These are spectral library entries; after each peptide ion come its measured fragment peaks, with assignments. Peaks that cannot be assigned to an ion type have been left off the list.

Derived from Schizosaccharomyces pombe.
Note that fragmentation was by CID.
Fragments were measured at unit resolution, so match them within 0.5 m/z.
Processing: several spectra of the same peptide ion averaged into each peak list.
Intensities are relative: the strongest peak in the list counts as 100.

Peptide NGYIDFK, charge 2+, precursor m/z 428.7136
136.20:2 [immonium Y];
172.10:3 [b2];
276.20:2 [y2-H2O];
294.20:31 [y2];
317.20:2 [b3-H2O];
318.10:5 [b3-NH3];
335.10:26 [b3];
409.20:19 [y3];
419.80:100 [parent-H2O++];
522.30:43 [y4];
523.40:7 [y4 isotope];
545.20:7 [b5-H2O];
563.10:11 [b5];
685.30:13 [y5];
686.30:2 [y5 isotope];
693.20:3 [b6-NH3];
742.40:6 [y6];
743.40:3 [y6 isotope]
Match probability: 0.99